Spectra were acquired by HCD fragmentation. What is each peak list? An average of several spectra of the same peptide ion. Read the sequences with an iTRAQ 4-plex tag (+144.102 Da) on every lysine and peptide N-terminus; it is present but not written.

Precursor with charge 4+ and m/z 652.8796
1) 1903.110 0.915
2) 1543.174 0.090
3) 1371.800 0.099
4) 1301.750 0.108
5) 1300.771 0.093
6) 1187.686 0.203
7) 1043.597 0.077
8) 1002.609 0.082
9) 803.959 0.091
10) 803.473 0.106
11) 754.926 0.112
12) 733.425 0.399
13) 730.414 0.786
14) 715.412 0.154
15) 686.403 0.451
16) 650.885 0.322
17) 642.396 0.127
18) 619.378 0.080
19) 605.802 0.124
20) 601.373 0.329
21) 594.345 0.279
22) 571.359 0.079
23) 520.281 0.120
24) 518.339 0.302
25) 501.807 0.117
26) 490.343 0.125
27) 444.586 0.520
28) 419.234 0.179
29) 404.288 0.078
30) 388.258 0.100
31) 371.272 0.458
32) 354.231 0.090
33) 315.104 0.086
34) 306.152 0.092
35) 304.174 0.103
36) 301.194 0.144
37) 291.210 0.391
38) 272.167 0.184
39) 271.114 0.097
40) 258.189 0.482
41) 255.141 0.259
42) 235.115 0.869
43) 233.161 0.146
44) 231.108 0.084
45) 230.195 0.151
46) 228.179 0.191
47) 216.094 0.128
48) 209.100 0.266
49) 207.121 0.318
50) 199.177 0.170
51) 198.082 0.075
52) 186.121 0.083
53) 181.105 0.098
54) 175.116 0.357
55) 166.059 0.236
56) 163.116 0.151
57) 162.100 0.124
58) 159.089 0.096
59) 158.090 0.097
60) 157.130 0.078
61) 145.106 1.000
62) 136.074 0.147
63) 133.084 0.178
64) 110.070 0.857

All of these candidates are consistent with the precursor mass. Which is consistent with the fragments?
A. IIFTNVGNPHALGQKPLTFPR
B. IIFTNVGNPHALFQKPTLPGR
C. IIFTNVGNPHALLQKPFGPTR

Candidate A. b and y ions matched in the spectrum: 19 for A, 15 for B and 14 for C.

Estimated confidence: 99%
Peak annotations: {"145.106": "cleaved tag", "235.115": "internal PH", "110.070": "H immonium", "730.414": "y6", "258.189": "b1", "371.272": "b2", "686.403": "y11^2", "733.425": "b5", "175.116": "y1", "601.373": "b4-18", "650.885": "y10^2", "207.121": "internal PH-28", "518.339": "b3", "594.345": "y9^2", "209.100": "internal HA", "255.141": "y2-17", "1187.686": "y9", "272.167": "y2", "419.234": "y3", "715.412": "b5-18", "230.195": "a1", "216.094": "internal TN", "490.343": "a3", "520.281": "y4", "501.807": "y7^2", "754.926": "y12^2", "1371.800": "y11", "181.105": "internal HA-28", "158.090": "y1-17", "1300.771": "y10", "306.152": "internal PHA", "1002.609": "y7", "619.378": "b4", "571.359": "internal LGQK", "198.082": "internal TN-18"}